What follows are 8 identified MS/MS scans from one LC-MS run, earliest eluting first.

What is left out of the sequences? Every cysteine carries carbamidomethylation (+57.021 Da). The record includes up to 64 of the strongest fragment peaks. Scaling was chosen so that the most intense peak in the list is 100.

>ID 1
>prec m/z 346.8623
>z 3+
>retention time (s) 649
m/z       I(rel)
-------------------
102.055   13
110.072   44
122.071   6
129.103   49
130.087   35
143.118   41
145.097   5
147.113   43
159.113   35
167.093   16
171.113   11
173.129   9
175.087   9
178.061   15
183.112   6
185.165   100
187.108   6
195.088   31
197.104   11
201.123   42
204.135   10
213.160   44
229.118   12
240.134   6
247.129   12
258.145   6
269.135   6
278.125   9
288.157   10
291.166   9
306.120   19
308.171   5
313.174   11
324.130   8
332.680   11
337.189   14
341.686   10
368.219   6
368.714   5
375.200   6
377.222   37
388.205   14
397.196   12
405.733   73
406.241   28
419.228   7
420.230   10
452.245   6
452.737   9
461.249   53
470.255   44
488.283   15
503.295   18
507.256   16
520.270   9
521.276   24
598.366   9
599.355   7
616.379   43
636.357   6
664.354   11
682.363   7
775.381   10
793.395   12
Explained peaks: imm E (102.06), imm H (110.07), y1-H2O+ (129.10), y1-NH3+ (130.09), y1+ (147.11), a2+ (201.12), b2+ (229.12), a3+ (258.15), internal-EGH-H2O (306.12), internal-GHL (308.17), internal-EGH (324.13), y6-H2O++ (368.22), y6++ (377.22), y7++ (405.73), y8-H2O++ (461.25), y8++ (470.26), y4+ (503.30), y5-H2O+ (598.37), y5-NH3+ (599.36), y5+ (616.38)
What it could be: {"VEGHLRAEK": "very strong, 99%"}
Modifications: none; Explained intensity: 46%; Backbone bonds with an ion: 6 of 8

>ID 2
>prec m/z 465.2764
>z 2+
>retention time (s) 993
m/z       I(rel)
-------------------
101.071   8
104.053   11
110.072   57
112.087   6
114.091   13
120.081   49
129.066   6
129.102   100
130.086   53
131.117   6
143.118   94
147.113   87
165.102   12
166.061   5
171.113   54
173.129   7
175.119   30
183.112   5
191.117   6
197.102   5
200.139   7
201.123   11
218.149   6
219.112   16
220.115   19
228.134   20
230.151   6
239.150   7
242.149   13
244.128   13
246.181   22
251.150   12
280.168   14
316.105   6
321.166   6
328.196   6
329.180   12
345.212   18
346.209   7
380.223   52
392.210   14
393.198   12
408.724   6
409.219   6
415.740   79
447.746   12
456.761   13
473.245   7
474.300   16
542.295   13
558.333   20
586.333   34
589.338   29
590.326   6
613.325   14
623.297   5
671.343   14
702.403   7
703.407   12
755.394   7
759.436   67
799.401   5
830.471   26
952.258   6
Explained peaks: imm Q (101.07), internal-AG (129.07), y1-H2O+ (129.10), y1-NH3+ (130.09), a2+ (143.12), y1+ (147.11), b2+ (171.11), a3+ (200.14), y2-NH3+ (201.12), y2+ (218.15), b3+ (228.13), internal-AGL (242.15), internal-DK (244.13), y3-H2O+ (328.20), y3-NH3+ (329.18), y3+ (346.21), y7++ (380.22), y8++ (415.74), precursor-NH3++ (456.76), y4+ (474.30), y5+ (589.34), y7+ (759.44), y8+ (830.47)
What it could be: {"VAGLDKQAK": "very strong, 99%"}
Modifications: none; Explained intensity: 59%; Backbone bonds with an ion: 8 of 8

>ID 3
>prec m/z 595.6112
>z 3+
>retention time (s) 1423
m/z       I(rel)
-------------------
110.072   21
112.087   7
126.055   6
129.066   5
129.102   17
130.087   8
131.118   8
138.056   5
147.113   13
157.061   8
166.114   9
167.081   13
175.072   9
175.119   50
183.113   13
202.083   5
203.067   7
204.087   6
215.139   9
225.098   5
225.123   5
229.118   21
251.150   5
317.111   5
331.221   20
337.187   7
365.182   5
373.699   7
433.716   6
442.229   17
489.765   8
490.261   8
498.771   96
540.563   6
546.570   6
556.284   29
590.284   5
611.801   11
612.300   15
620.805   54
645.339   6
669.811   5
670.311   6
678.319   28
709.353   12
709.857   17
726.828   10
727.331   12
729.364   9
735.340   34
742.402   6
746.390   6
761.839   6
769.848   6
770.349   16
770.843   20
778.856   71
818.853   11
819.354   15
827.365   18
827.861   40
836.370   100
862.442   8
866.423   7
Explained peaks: imm H (110.07), imm R-NH3 (112.09), y2++ (166.11), internal-N(deam)S-CO (175.07), y1+ (175.12), internal-SN (202.08), internal-N(deam)S (203.07), b2+ (229.12), internal-IH (251.15), internal-N(deam)SN (317.11), y2+ (331.22), y6-NH3++ (365.18), y6++ (373.70), y7-NH3++ (433.72), y7++ (442.23), y8-H2O++ (489.77), y8-NH3++ (490.26), y8++ (498.77), y9++ (556.28), y10-H2O++ (611.80), y10-H2O++ iso1 (612.30), y10++ (620.81), y5+ (645.34), y11-NH3++ (669.81), y11-NH3++ iso1 (670.31), y11++ (678.32), y12-NH3++ (726.83), y12-NH3++ iso1 (727.33), y6-NH3+ (729.36), y12++ (735.34), y6+ (746.39), y13-H2O++ (769.85), y13-NH3++ (770.35), y13++ (778.86), y14-H2O++ (827.37), y14-NH3++ (827.86), y14++ (836.37), y7-NH3+ (866.42)
What it could be: {"LN(deam)SNDEDIHTANERR": "very strong, 99%"}
Modifications: deamidation on N2; Explained intensity: 77%; Backbone bonds with an ion: 12 of 14

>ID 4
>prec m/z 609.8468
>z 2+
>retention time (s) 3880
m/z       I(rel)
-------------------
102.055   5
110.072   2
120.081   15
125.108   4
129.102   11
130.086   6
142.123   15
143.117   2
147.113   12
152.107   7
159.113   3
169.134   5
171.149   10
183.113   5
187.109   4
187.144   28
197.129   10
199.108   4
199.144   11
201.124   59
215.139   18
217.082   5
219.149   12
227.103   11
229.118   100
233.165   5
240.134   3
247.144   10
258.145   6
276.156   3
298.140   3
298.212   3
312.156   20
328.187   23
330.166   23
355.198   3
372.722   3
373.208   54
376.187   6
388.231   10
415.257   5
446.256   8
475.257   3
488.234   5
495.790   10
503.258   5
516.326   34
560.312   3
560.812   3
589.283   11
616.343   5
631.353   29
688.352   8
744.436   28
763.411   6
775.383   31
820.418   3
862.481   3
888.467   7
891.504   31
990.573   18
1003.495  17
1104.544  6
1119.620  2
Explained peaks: imm E (102.06), imm F (120.08), y1-H2O+ (129.10), y1-NH3+ (130.09), y1+ (147.11), a2+ (201.12), internal-VF-CO (219.15), b2+ (229.12), internal-VF (247.14), b3+ (328.19), y7++ (372.72), internal-EVF (376.19), y8++ (446.26), b4+ (475.26), y9++ (495.79), y5+ (516.33), y10++ (560.31), y10++ iso1 (560.81), y6+ (631.35), y7+ (744.44), y8+ (891.50), y9+ (990.57), y10+ (1119.62)
What it could be: {"VEVFLDGGVRK": "very strong, 99%"}
Modifications: none; Explained intensity: 52%; Backbone bonds with an ion: 7 of 10

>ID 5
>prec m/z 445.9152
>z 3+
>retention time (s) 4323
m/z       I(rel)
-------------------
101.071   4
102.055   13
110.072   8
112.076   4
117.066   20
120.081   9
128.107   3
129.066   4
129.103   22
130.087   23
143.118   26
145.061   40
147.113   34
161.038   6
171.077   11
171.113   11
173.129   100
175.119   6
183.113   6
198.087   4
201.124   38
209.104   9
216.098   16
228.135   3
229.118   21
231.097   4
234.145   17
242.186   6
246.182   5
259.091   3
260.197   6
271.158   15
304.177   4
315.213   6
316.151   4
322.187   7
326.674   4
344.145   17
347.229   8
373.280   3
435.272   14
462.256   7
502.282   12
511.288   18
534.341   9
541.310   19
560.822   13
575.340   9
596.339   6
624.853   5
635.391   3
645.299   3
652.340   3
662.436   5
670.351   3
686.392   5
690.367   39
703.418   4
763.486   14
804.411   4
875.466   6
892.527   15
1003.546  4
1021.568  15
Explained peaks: imm E (102.06), a2+ (117.07), imm F (120.08), y1-H2O+ (129.10), y1-NH3+ (130.09), b2+ (145.06), y1+ (147.11), b3-H2O+ (198.09), b3+ (216.10), internal-GAV (228.14), y2+ (246.18), y8-H2O++ (502.28), y8++ (511.29), y9++ (560.82), y10++ (596.34), y11++ (624.85), y5+ (662.44), y6+ (763.49), y7+ (892.53), y8+ (1021.57)
What it could be: {"SGAVEETFRIVK": "very strong, 99%"}
Modifications: none; Explained intensity: 37%; Backbone bonds with an ion: 9 of 11

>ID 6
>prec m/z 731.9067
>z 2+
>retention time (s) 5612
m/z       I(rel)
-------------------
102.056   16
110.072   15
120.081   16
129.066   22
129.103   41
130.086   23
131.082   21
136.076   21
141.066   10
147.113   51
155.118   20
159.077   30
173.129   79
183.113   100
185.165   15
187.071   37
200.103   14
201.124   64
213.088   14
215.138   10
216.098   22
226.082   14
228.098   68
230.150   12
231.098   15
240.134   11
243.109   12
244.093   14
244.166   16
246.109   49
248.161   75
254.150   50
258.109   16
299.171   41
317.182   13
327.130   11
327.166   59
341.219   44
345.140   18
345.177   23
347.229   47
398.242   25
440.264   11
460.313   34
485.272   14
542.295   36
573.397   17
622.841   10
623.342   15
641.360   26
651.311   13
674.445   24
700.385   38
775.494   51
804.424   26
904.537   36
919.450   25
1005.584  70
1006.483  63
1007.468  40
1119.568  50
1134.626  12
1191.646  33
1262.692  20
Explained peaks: imm E (102.06), internal-AG (129.07), y1-H2O+ (129.10), y1-NH3+ (130.09), internal-SA-CO (131.08), internal-SA-H2O (141.07), y1+ (147.11), internal-SA (159.08), a2+ (173.13), b2-H2O+ (183.11), internal-GE (187.07), b2+ (201.12), internal-ET-H2O (213.09), internal-TL (215.14), internal-SAG (216.10), y2-H2O+ (230.15), internal-ET (231.10), a3+ (244.17), y2+ (248.16), b3-H2O+ (254.15), internal-AGE (258.11), internal-SAGE (345.14), y3+ (347.23), y4+ (460.31), y5+ (573.40), y12-H2O++ (622.84), y12-H2O++ iso1 (623.34), y6+ (674.45), y7+ (775.49), y8+ (904.54), y9+ (1005.58), y10+ (1134.63), y11+ (1191.65), y12+ (1262.69)
What it could be: {"LSAGETETTLLVTK": "very strong, 99%"}
Modifications: none; Explained intensity: 57%; Backbone bonds with an ion: 12 of 13

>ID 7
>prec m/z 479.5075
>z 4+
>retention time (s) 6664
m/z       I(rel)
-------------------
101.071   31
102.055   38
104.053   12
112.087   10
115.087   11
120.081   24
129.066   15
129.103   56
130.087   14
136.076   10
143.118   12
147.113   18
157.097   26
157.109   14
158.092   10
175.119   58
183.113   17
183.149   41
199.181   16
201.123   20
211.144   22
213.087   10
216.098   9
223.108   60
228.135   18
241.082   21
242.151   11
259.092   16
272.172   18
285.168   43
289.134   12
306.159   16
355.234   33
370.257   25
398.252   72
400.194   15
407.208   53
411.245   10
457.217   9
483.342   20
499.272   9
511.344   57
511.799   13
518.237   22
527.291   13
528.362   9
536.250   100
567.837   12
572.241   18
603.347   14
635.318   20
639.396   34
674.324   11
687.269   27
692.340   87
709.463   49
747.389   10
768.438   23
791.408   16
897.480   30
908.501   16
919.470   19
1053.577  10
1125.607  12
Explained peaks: imm Q (101.07), imm E (102.06), imm M (104.05), imm R-NH3 (112.09), internal-GA (129.07), internal-VG-CO (129.10), internal-VG (157.10), y1-H2O+ (157.11), y1-NH3+ (158.09), y1+ (175.12), internal-VGA (228.14), internal-EE-H2O (241.08), internal-QL (242.15), internal-EE (259.09), b2+ (285.17), y2-NH3+ (289.13), y2+ (306.16), internal-QLL (355.23), a3+ (370.26), b3+ (398.25), y3+ (407.21), y4-H2O+ (518.24), b9++ (527.29), y4+ (536.25), y5+ (635.32), b5+ (639.40), y6-H2O+ (674.32), y6+ (692.34), b6+ (768.44), y7+ (791.41), b7+ (897.48), y9+ (919.47), b9+ (1053.58)
What it could be: {"RQLLQEEVGAVGVETMR": "very strong, 99%"}
Modifications: none; Explained intensity: 62%; Backbone bonds with an ion: 14 of 16

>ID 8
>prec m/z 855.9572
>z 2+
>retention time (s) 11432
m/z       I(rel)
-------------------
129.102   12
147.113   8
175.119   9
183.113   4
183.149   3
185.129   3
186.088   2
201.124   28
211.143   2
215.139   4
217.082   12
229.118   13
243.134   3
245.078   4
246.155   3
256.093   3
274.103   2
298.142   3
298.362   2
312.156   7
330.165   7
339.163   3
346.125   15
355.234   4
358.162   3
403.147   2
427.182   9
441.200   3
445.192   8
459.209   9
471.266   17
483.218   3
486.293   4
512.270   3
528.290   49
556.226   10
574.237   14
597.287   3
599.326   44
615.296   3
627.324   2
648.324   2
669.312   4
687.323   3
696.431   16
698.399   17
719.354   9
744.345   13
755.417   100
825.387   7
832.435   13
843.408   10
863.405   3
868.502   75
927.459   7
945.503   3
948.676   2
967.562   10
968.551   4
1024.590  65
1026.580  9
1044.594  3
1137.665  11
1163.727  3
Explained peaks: y1+ (175.12), a2+ (201.12), internal-IT (215.14), internal-TD (217.08), b2+ (229.12), internal-EL (243.13), internal-DE (245.08), y2+ (246.16), b3-H2O+ (312.16), b3+ (330.17), internal-TDE (346.13), internal-DEL (358.16), b4-H2O+ (427.18), b4+ (445.19), internal-ITDE (459.21), y4+ (471.27), y5+ (528.29), b5-H2O+ (556.23), b5+ (574.24), y6+ (599.33), b6-H2O+ (669.31), b6+ (687.32), y7+ (698.40), b7+ (744.35), y8+ (755.42), b8-H2O+ (825.39), b8+ (843.41), y9+ (868.50), y10+ (967.56), y11+ (1024.59), y12+ (1137.67)
What it could be: {"N(deam)ITDELGVLGVAGPQAR": "very strong, 99%"}
Modifications: deamidation on N1; Explained intensity: 80%; Backbone bonds with an ion: 14 of 16

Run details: The biological material was derived from Homo sapiens. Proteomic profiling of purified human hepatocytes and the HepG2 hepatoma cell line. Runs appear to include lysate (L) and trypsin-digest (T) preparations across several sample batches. Experimental condition: method: Q Exactive, LC-MS/MS. The protease here was trypsin. Dissociation method: HCD.